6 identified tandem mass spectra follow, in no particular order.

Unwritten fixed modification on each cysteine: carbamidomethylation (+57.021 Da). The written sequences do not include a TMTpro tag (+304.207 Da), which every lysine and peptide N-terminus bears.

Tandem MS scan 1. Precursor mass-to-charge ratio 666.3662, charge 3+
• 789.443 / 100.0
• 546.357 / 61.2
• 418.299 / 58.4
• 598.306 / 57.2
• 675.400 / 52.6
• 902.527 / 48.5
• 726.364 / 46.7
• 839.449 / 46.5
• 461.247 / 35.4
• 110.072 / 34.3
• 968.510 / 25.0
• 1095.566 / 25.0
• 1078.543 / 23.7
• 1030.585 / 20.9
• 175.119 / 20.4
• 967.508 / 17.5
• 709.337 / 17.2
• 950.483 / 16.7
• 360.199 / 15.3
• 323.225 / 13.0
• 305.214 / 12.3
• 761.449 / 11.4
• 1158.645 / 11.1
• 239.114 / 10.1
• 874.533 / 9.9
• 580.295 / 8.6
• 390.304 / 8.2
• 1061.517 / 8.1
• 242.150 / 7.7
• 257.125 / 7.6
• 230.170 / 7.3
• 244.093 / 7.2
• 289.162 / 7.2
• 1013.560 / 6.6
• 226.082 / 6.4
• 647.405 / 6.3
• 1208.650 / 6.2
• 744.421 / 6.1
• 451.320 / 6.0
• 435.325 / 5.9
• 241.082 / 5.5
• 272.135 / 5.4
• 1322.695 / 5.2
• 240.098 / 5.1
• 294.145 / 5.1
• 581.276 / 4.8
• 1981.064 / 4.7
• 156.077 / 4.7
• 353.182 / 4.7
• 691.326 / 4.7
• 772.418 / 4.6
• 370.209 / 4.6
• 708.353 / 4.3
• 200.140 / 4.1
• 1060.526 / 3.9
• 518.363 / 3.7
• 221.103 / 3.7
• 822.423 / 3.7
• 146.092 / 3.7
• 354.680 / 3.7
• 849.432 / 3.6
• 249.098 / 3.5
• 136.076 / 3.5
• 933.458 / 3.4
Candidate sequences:
  LQENLQQLQHTANR, 99%
Theoretical neutral mass: 1996.0775 Da; Explained intensity: 87%; Order not fixed by the main ion series: none
Annotation:
• 789.443 / 100.0 <b4>
• 546.357 / 61.2 <b2>
• 418.299 / 58.4 <b1>
• 598.306 / 57.2 <y5>
• 675.400 / 52.6 <b3>
• 902.527 / 48.5 <b5>
• 726.364 / 46.7 <y6>
• 839.449 / 46.5 <y7>
• 461.247 / 35.4 <y4>
• 110.072 / 34.3 <imm(H)>
• 968.510 / 25.0 <unassigned>
• 1095.566 / 25.0 <y9>
• 1078.543 / 23.7 <y9-NH3>
• 1030.585 / 20.9 <b6>
• 175.119 / 20.4 <y1>
• 967.508 / 17.5 <y8>
• 709.337 / 17.2 <y6-NH3>
• 950.483 / 16.7 <y8-NH3>
• 360.199 / 15.3 <y3>
• 323.225 / 13.0 <unassigned>
• 305.214 / 12.3 <tag ion>
• 761.449 / 11.4 <a4>
• 1158.645 / 11.1 <b7>
• 239.114 / 10.1 <int. HT>
• 874.533 / 9.9 <a5>
• 580.295 / 8.6 <y5-H2O>
• 390.304 / 8.2 <a1>
• 1061.517 / 8.1 <unassigned>
• 242.150 / 7.7 <int. LQ>
• 257.125 / 7.6 <int. QQ>
• 230.170 / 7.3 <unassigned>
• 244.093 / 7.2 <int. EN>
• 289.162 / 7.2 <y2>
• 1013.560 / 6.6 <b6-NH3>
• 226.082 / 6.4 <int. EN-H2O>
• 647.405 / 6.3 <a3>
• 1208.650 / 6.2 <y10>
• 744.421 / 6.1 <unassigned>
• 451.320 / 6.0 <unassigned>
• 435.325 / 5.9 <unassigned>
• 241.082 / 5.5 <unassigned>
• 272.135 / 5.4 <y2-NH3>
• 1322.695 / 5.2 <y11>
• 240.098 / 5.1 <unassigned>
• 294.145 / 5.1 <unassigned>
• 581.276 / 4.8 <y5-NH3>
• 1981.064 / 4.7 <unassigned>
• 156.077 / 4.7 <unassigned>
• 353.182 / 4.7 <unassigned>
• 691.326 / 4.7 <unassigned>
• 772.418 / 4.6 <b4-NH3>
• 370.209 / 4.6 <int. LQQ>
• 708.353 / 4.3 <y6-H2O>
• 200.140 / 4.1 <unassigned>
• 1060.526 / 3.9 <unassigned>
• 518.363 / 3.7 <a2>
• 221.103 / 3.7 <int. HT-H2O>
• 822.423 / 3.7 <y7-NH3>
• 146.092 / 3.7 <unassigned>
• 354.680 / 3.7 <y6-H2O²⁺>
• 849.432 / 3.6 <unassigned>
• 249.098 / 3.5 <unassigned>
• 136.076 / 3.5 <unassigned>
• 933.458 / 3.4 <unassigned>

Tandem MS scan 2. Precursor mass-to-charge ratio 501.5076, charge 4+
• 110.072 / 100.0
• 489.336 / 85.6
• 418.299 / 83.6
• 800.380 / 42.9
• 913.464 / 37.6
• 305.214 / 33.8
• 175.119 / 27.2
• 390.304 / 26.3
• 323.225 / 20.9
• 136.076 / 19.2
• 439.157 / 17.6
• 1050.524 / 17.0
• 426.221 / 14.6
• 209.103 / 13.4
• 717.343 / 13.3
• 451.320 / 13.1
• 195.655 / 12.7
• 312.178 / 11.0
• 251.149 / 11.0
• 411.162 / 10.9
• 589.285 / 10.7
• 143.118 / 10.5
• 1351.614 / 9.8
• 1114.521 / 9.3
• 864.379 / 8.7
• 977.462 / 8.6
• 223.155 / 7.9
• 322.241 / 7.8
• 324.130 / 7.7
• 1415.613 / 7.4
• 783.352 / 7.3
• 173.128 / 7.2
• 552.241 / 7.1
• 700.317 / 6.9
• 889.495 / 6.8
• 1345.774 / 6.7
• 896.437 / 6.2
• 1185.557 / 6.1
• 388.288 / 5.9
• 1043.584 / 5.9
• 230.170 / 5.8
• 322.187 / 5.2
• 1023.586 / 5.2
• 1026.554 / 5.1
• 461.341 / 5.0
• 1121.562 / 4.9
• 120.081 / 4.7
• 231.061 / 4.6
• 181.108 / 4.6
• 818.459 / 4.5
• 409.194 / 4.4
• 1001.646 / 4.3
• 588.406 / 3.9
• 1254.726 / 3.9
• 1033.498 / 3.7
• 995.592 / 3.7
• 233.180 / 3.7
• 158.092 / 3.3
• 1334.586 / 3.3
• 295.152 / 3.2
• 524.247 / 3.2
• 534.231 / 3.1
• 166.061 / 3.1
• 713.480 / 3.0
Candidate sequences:
  IAVDDAHLM[+15.9949]QYNHR, 99%
Theoretical neutral mass: 2002.0015 Da; Explained intensity: 80%; Order not fixed by the main ion series: none
Annotation:
• 110.072 / 100.0 <imm(H)>
• 489.336 / 85.6 <b2>
• 418.299 / 83.6 <b1>
• 800.380 / 42.9 <y6-CH4SO>
• 913.464 / 37.6 <y7-CH4SO>
• 305.214 / 33.8 <tag ion>
• 175.119 / 27.2 <y1>
• 390.304 / 26.3 <a1>
• 323.225 / 20.9 <unassigned>
• 136.076 / 19.2 <imm(Y)>
• 439.157 / 17.6 <int. DDAH>
• 1050.524 / 17.0 <y8-CH4SO>
• 426.221 / 14.6 <y3>
• 209.103 / 13.4 <int. AH>
• 717.343 / 13.3 <y5>
• 451.320 / 13.1 <unassigned>
• 195.655 / 12.7 <unassigned>
• 312.178 / 11.0 <y2>
• 251.149 / 11.0 <int. HL>
• 411.162 / 10.9 <unassigned>
• 589.285 / 10.7 <y4>
• 143.118 / 10.5 <unassigned>
• 1351.614 / 9.8 <y11-CH4SO>
• 1114.521 / 9.3 <y8>
• 864.379 / 8.7 <y6>
• 977.462 / 8.6 <y7>
• 223.155 / 7.9 <int. HL-CO>
• 322.241 / 7.8 <unassigned>
• 324.130 / 7.7 <int. DAH>
• 1415.613 / 7.4 <y11>
• 783.352 / 7.3 <unassigned>
• 173.128 / 7.2 <unassigned>
• 552.241 / 7.1 <unassigned>
• 700.317 / 6.9 <y5-NH3>
• 889.495 / 6.8 <b6>
• 1345.774 / 6.7 <unassigned>
• 896.437 / 6.2 <unassigned>
• 1185.557 / 6.1 <y9>
• 388.288 / 5.9 <unassigned>
• 1043.584 / 5.9 <unassigned>
• 230.170 / 5.8 <unassigned>
• 322.187 / 5.2 <int. AHL>
• 1023.586 / 5.2 <unassigned>
• 1026.554 / 5.1 <b7>
• 461.341 / 5.0 <a2>
• 1121.562 / 4.9 <y9-CH4SO>
• 120.081 / 4.7 <unassigned>
• 231.061 / 4.6 <int. DD>
• 181.108 / 4.6 <int. AH-CO>
• 818.459 / 4.5 <b5>
• 409.194 / 4.4 <y3-NH3>
• 1001.646 / 4.3 <unassigned>
• 588.406 / 3.9 <b3>
• 1254.726 / 3.9 <unassigned>
• 1033.498 / 3.7 <unassigned>
• 995.592 / 3.7 <unassigned>
• 233.180 / 3.7 <unassigned>
• 158.092 / 3.3 <y1-NH3>
• 1334.586 / 3.3 <unassigned>
• 295.152 / 3.2 <y2-NH3>
• 524.247 / 3.2 <unassigned>
• 534.231 / 3.1 <unassigned>
• 166.061 / 3.1 <unassigned>
• 713.480 / 3.0 <unassigned>

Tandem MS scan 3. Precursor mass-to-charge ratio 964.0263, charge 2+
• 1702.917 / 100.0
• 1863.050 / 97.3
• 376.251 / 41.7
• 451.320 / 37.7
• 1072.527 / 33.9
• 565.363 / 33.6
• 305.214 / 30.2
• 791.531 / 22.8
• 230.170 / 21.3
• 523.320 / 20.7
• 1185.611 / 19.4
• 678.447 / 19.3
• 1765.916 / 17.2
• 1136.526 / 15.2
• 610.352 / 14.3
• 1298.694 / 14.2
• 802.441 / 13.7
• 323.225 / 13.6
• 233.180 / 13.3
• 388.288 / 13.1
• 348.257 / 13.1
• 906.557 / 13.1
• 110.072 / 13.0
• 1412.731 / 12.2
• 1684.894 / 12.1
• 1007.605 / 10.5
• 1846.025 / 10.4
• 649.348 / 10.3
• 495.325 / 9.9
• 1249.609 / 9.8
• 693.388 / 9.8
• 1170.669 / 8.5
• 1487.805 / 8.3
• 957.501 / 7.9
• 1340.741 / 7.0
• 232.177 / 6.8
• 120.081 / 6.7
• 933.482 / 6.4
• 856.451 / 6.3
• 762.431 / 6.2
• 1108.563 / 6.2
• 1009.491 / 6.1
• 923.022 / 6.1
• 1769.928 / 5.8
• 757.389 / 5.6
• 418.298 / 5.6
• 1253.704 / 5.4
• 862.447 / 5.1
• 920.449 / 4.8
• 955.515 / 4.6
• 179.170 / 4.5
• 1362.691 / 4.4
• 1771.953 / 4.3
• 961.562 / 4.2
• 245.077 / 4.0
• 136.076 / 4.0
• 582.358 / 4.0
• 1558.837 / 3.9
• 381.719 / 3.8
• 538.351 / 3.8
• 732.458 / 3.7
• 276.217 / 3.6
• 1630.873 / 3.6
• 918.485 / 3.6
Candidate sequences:
  AFSM[+15.9949]YTDLLNK, 99%
Theoretical neutral mass: 1926.0418 Da; Explained intensity: 51%; Order not fixed by the main ion series: none
Annotation:
• 1702.917 / 100.0 <unassigned>
• 1863.050 / 97.3 <unassigned>
• 376.251 / 41.7 <b1>
• 451.320 / 37.7 <y1>
• 1072.527 / 33.9 <b7-CH4SO>
• 565.363 / 33.6 <y2>
• 305.214 / 30.2 <tag ion>
• 791.531 / 22.8 <y4>
• 230.170 / 21.3 <unassigned>
• 523.320 / 20.7 <b2>
• 1185.611 / 19.4 <b8-CH4SO>
• 678.447 / 19.3 <y3>
• 1765.916 / 17.2 <unassigned>
• 1136.526 / 15.2 <b7>
• 610.352 / 14.3 <b3>
• 1298.694 / 14.2 <b9-CH4SO>
• 802.441 / 13.7 <unassigned>
• 323.225 / 13.6 <unassigned>
• 233.180 / 13.3 <unassigned>
• 388.288 / 13.1 <unassigned>
• 348.257 / 13.1 <a1>
• 906.557 / 13.1 <y5>
• 110.072 / 13.0 <unassigned>
• 1412.731 / 12.2 <b10-CH4SO>
• 1684.894 / 12.1 <unassigned>
• 1007.605 / 10.5 <y6>
• 1846.025 / 10.4 <unassigned>
• 649.348 / 10.3 <unassigned>
• 495.325 / 9.9 <a2>
• 1249.609 / 9.8 <b8>
• 693.388 / 9.8 <b4-CH4SO>
• 1170.669 / 8.5 <y7>
• 1487.805 / 8.3 <y10-CH4SO>
• 957.501 / 7.9 <b6-CH4SO>
• 1340.741 / 7.0 <y9-CH4SO>
• 232.177 / 6.8 <unassigned>
• 120.081 / 6.7 <imm(F)>
• 933.482 / 6.4 <unassigned>
• 856.451 / 6.3 <b5-CH4SO>
• 762.431 / 6.2 <unassigned>
• 1108.563 / 6.2 <unassigned>
• 1009.491 / 6.1 <unassigned>
• 923.022 / 6.1 <unassigned>
• 1769.928 / 5.8 <unassigned>
• 757.389 / 5.6 <b4>
• 418.298 / 5.6 <unassigned>
• 1253.704 / 5.4 <y8-CH4SO>
• 862.447 / 5.1 <unassigned>
• 920.449 / 4.8 <b5>
• 955.515 / 4.6 <parent-NH3²⁺>
• 179.170 / 4.5 <unassigned>
• 1362.691 / 4.4 <b9>
• 1771.953 / 4.3 <unassigned>
• 961.562 / 4.2 <unassigned>
• 245.077 / 4.0 <unassigned>
• 136.076 / 4.0 <imm(Y)>
• 582.358 / 4.0 <a3>
• 1558.837 / 3.9 <unassigned>
• 381.719 / 3.8 <unassigned>
• 538.351 / 3.8 <unassigned>
• 732.458 / 3.7 <unassigned>
• 276.217 / 3.6 <unassigned>
• 1630.873 / 3.6 <unassigned>
• 918.485 / 3.6 <unassigned>

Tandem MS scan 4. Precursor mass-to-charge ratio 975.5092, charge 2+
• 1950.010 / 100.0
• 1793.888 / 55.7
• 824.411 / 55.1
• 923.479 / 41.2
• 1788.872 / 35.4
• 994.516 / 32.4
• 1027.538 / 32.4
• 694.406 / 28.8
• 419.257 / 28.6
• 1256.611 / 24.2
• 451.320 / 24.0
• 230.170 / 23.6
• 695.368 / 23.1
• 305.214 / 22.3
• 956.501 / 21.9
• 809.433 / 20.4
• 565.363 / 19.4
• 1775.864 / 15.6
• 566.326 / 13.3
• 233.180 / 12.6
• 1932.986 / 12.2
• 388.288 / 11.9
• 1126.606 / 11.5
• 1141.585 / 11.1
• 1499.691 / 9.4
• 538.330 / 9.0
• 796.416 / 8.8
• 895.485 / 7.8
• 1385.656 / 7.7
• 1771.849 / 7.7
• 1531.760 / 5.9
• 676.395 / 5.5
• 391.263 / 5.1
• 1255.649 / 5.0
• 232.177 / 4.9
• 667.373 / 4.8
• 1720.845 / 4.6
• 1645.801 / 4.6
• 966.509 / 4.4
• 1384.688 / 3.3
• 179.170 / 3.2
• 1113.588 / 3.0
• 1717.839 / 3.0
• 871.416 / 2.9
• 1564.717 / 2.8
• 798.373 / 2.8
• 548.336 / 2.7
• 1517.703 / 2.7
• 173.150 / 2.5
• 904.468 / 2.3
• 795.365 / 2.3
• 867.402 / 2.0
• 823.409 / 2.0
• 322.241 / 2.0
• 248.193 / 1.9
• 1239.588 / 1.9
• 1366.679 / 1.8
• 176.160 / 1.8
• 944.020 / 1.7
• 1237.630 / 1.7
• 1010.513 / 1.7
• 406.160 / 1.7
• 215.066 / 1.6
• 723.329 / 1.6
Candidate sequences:
  NFEEVAFDENK, 99%
Theoretical neutral mass: 1949.0028 Da; Explained intensity: 73%; Order not fixed by the main ion series: none
Annotation:
• 1950.010 / 100.0 <parent>
• 1793.888 / 55.7 <unassigned>
• 824.411 / 55.1 <b4>
• 923.479 / 41.2 <b5>
• 1788.872 / 35.4 <unassigned>
• 994.516 / 32.4 <b6>
• 1027.538 / 32.4 <y6>
• 694.406 / 28.8 <y3>
• 419.257 / 28.6 <b1>
• 1256.611 / 24.2 <b8>
• 451.320 / 24.0 <y1>
• 230.170 / 23.6 <unassigned>
• 695.368 / 23.1 <b3>
• 305.214 / 22.3 <tag ion>
• 956.501 / 21.9 <y5>
• 809.433 / 20.4 <y4>
• 565.363 / 19.4 <y2>
• 1775.864 / 15.6 <unassigned>
• 566.326 / 13.3 <b2>
• 233.180 / 12.6 <unassigned>
• 1932.986 / 12.2 <unassigned>
• 388.288 / 11.9 <unassigned>
• 1126.606 / 11.5 <y7>
• 1141.585 / 11.1 <b7>
• 1499.691 / 9.4 <b10>
• 538.330 / 9.0 <a2>
• 796.416 / 8.8 <a4>
• 895.485 / 7.8 <a5>
• 1385.656 / 7.7 <b9>
• 1771.849 / 7.7 <unassigned>
• 1531.760 / 5.9 <y10>
• 676.395 / 5.5 <y3-H2O>
• 391.263 / 5.1 <a1>
• 1255.649 / 5.0 <y8>
• 232.177 / 4.9 <unassigned>
• 667.373 / 4.8 <a3>
• 1720.845 / 4.6 <unassigned>
• 1645.801 / 4.6 <unassigned>
• 966.509 / 4.4 <parent-H2O²⁺>
• 1384.688 / 3.3 <y9>
• 179.170 / 3.2 <unassigned>
• 1113.588 / 3.0 <a7>
• 1717.839 / 3.0 <unassigned>
• 871.416 / 2.9 <unassigned>
• 1564.717 / 2.8 <unassigned>
• 798.373 / 2.8 <unassigned>
• 548.336 / 2.7 <y2-NH3>
• 1517.703 / 2.7 <unassigned>
• 173.150 / 2.5 <unassigned>
• 904.468 / 2.3 <unassigned>
• 795.365 / 2.3 <unassigned>
• 867.402 / 2.0 <unassigned>
• 823.409 / 2.0 <unassigned>
• 322.241 / 2.0 <unassigned>
• 248.193 / 1.9 <unassigned>
• 1239.588 / 1.9 <b8-NH3>
• 1366.679 / 1.8 <y9-H2O>
• 176.160 / 1.8 <unassigned>
• 944.020 / 1.7 <unassigned>
• 1237.630 / 1.7 <y8-H2O>
• 1010.513 / 1.7 <y6-NH3>
• 406.160 / 1.7 <int. FEE>
• 215.066 / 1.6 <unassigned>
• 723.329 / 1.6 <unassigned>

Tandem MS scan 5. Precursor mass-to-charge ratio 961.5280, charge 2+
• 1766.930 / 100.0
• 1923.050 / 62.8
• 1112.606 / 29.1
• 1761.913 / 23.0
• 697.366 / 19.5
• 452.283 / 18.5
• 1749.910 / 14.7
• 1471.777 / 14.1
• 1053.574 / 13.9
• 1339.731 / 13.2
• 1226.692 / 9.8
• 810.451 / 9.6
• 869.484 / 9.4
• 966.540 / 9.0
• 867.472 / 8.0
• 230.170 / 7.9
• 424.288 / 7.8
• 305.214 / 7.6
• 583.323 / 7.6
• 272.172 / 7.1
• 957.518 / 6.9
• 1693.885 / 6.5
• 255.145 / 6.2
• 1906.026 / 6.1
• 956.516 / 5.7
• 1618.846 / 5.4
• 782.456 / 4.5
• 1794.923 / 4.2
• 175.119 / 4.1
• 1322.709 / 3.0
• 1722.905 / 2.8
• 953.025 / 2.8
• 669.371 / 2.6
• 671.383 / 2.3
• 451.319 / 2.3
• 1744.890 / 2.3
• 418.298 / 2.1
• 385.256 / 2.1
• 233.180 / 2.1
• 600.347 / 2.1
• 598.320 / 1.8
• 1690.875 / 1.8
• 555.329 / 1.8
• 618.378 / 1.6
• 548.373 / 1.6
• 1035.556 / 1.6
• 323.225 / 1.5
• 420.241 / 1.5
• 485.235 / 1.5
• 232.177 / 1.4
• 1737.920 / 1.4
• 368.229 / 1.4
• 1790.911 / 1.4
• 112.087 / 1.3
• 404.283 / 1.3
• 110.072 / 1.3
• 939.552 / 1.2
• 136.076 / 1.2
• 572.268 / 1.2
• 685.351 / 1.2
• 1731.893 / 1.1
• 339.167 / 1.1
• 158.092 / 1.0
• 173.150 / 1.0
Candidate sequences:
  FMNIGVSPTASQLPR, 99%
Theoretical neutral mass: 1921.0416 Da; Explained intensity: 42%; Order not fixed by the main ion series: P8-T9, S11-Q12
Annotation:
• 1766.930 / 100.0 <unassigned>
• 1923.050 / 62.8 <unassigned>
• 1112.606 / 29.1 <y11>
• 1761.913 / 23.0 <unassigned>
• 697.366 / 19.5 <b3>
• 452.283 / 18.5 <b1>
• 1749.910 / 14.7 <unassigned>
• 1471.777 / 14.1 <unassigned>
• 1053.574 / 13.9 <b7>
• 1339.731 / 13.2 <y13>
• 1226.692 / 9.8 <unassigned>
• 810.451 / 9.6 <b4>
• 869.484 / 9.4 <y8>
• 966.540 / 9.0 <b6>
• 867.472 / 8.0 <b5>
• 230.170 / 7.9 <unassigned>
• 424.288 / 7.8 <a1>
• 305.214 / 7.6 <tag ion>
• 583.323 / 7.6 <b2>
• 272.172 / 7.1 <y2>
• 957.518 / 6.9 <y9 iso1>
• 1693.885 / 6.5 <unassigned>
• 255.145 / 6.2 <y2-NH3>
• 1906.026 / 6.1 <unassigned>
• 956.516 / 5.7 <y9>
• 1618.846 / 5.4 <unassigned>
• 782.456 / 4.5 <a4>
• 1794.923 / 4.2 <unassigned>
• 175.119 / 4.1 <y1>
• 1322.709 / 3.0 <b10>
• 1722.905 / 2.8 <unassigned>
• 953.025 / 2.8 <unassigned>
• 669.371 / 2.6 <a3>
• 671.383 / 2.3 <y6>
• 451.319 / 2.3 <unassigned>
• 1744.890 / 2.3 <unassigned>
• 418.298 / 2.1 <unassigned>
• 385.256 / 2.1 <y3>
• 233.180 / 2.1 <unassigned>
• 600.347 / 2.1 <y5>
• 598.320 / 1.8 <int. PTASQL>
• 1690.875 / 1.8 <unassigned>
• 555.329 / 1.8 <a2>
• 618.378 / 1.6 <unassigned>
• 548.373 / 1.6 <unassigned>
• 1035.556 / 1.6 <b7-H2O>
• 323.225 / 1.5 <unassigned>
• 420.241 / 1.5 <unassigned>
• 485.235 / 1.5 <int. PTASQ>
• 232.177 / 1.4 <unassigned>
• 1737.920 / 1.4 <unassigned>
• 368.229 / 1.4 <y3-NH3>
• 1790.911 / 1.4 <unassigned>
• 112.087 / 1.3 <imm(R-NH3)>
• 404.283 / 1.3 <unassigned>
• 110.072 / 1.3 <unassigned>
• 939.552 / 1.2 <unassigned>
• 136.076 / 1.2 <unassigned>
• 572.268 / 1.2 <unassigned>
• 685.351 / 1.2 <unassigned>
• 1731.893 / 1.1 <unassigned>
• 339.167 / 1.1 <unassigned>
• 158.092 / 1.0 <y1-NH3>
• 173.150 / 1.0 <unassigned>

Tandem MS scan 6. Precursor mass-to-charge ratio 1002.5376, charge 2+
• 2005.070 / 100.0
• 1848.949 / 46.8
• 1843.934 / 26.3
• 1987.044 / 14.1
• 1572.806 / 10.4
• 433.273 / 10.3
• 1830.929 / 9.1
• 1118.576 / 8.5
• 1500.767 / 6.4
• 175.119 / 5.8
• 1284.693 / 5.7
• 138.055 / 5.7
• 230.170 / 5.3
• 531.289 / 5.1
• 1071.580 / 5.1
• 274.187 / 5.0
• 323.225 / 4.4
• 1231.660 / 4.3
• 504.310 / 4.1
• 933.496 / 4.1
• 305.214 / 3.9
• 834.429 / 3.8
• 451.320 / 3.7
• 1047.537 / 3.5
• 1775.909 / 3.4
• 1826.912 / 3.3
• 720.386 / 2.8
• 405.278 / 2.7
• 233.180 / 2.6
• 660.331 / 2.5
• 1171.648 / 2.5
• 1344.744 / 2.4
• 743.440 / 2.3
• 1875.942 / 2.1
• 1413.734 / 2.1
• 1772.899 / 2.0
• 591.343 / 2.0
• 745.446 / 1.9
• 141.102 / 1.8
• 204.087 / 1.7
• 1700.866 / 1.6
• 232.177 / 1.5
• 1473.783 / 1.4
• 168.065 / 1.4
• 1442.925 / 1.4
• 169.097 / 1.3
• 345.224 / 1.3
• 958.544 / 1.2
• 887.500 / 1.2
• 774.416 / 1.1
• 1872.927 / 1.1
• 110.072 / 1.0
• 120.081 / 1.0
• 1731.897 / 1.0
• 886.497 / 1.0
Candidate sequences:
  QASENVNALIEQEVR, 99%
Theoretical neutral mass: 2003.0608 Da; Explained intensity: 26%; Order not fixed by the main ion series: Q12-E13
Annotation:
• 2005.070 / 100.0 <unassigned>
• 1848.949 / 46.8 <unassigned>
• 1843.934 / 26.3 <unassigned>
• 1987.044 / 14.1 <unassigned>
• 1572.806 / 10.4 <unassigned>
• 433.273 / 10.3 <b1>
• 1830.929 / 9.1 <unassigned>
• 1118.576 / 8.5 <b8>
• 1500.767 / 6.4 <y13>
• 175.119 / 5.8 <y1>
• 1284.693 / 5.7 <y11>
• 138.055 / 5.7 <unassigned>
• 230.170 / 5.3 <unassigned>
• 531.289 / 5.1 <y4>
• 1071.580 / 5.1 <y9>
• 274.187 / 5.0 <y2>
• 323.225 / 4.4 <unassigned>
• 1231.660 / 4.3 <b9>
• 504.310 / 4.1 <b2>
• 933.496 / 4.1 <b6>
• 305.214 / 3.9 <tag ion>
• 834.429 / 3.8 <b5>
• 451.320 / 3.7 <unassigned>
• 1047.537 / 3.5 <b7>
• 1775.909 / 3.4 <unassigned>
• 1826.912 / 3.3 <unassigned>
• 720.386 / 2.8 <b4>
• 405.278 / 2.7 <a1>
• 233.180 / 2.6 <unassigned>
• 660.331 / 2.5 <y5>
• 1171.648 / 2.5 <unassigned>
• 1344.744 / 2.4 <b10>
• 743.440 / 2.3 <unassigned>
• 1875.942 / 2.1 <unassigned>
• 1413.734 / 2.1 <y12>
• 1772.899 / 2.0 <unassigned>
• 591.343 / 2.0 <b3>
• 745.446 / 1.9 <unassigned>
• 141.102 / 1.8 <unassigned>
• 204.087 / 1.7 <unassigned>
• 1700.866 / 1.6 <unassigned>
• 232.177 / 1.5 <unassigned>
• 1473.783 / 1.4 <b11>
• 168.065 / 1.4 <unassigned>
• 1442.925 / 1.4 <unassigned>
• 169.097 / 1.3 <unassigned>
• 345.224 / 1.3 <unassigned>
• 958.544 / 1.2 <unassigned>
• 887.500 / 1.2 <unassigned>
• 774.416 / 1.1 <unassigned>
• 1872.927 / 1.1 <unassigned>
• 110.072 / 1.0 <unassigned>
• 120.081 / 1.0 <unassigned>
• 1731.897 / 1.0 <unassigned>
• 886.497 / 1.0 <y7>

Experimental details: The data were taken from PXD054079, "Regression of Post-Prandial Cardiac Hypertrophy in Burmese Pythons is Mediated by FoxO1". Sample: Python bivittatus. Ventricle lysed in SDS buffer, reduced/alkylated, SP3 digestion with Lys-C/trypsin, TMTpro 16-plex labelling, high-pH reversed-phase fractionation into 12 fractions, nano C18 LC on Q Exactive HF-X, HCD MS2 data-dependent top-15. The digesting enzyme was trypsin. The mass spectrometer used for acquisition was Q Exactive HF-X. Where isotope peaks gave a fragment's charge, it was converted to its singly charged m/z.